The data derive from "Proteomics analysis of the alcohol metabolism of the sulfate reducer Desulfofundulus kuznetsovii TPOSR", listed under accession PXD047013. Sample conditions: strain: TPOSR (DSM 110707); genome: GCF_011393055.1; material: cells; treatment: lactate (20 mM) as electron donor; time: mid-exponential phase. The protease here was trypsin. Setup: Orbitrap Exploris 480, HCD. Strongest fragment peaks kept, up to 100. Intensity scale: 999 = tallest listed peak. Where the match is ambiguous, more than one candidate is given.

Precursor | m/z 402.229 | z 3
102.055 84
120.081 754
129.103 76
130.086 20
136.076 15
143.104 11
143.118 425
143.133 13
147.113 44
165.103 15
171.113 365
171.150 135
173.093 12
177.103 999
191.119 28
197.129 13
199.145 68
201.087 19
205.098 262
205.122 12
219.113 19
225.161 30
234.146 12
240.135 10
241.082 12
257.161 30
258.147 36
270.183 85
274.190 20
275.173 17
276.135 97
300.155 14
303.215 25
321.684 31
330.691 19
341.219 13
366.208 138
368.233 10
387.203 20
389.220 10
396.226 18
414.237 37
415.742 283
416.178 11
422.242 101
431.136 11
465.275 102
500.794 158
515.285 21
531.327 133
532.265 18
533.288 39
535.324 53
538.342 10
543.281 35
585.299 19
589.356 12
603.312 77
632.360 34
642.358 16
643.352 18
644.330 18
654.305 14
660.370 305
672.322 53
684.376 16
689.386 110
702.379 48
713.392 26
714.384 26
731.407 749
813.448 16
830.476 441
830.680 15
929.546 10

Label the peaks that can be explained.
147.113 y1 +K | 303.215 y2 +R | 531.327 y4 +EV | 660.370 y5 +E | 330.691 y5^2 | 731.407 y6 +A | 366.208 y6^2 | 830.476 y7 +V | 415.742 y7^2 | 929.546 y8 +V | 465.275 y8^2 | 500.794 y9^2 +A | 205.098 b2 +GF | 276.135 b3 +A | 129.103 y1-H2O | 130.086 y1-NH3 | 257.161 y4-H2O^2 | 642.358 y5-H2O | 321.684 y5-H2O^2 | 713.392 y6-H2O | 714.384 y6-NH3 | 813.448 y7-NH3 | 177.103 a2 | 396.226 p-H2O^3 | 143.118 internal AV-CO | 171.113 internal AV | 171.150 internal VV-CO | 173.093 internal AE-CO | 191.119 internal FA-CO | 199.145 internal VV | 201.087 internal AE | 219.113 internal FA | 270.183 internal AVV | 300.155 internal VAE | 341.219 internal AVVA | 102.055 immonium E | 120.081 immonium F

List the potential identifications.
GFAVVAEEVRK (almost certain)

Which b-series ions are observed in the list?
b2 and b3.

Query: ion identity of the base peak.
The m/z 177.103 peak is a2, meaning the first 2 residues (GF), charge 1+, minus CO.

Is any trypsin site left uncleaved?
Yes: after R10 (1 in all).

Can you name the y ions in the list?
y1, y2, y4, y5, y6, y7, y8 and y9.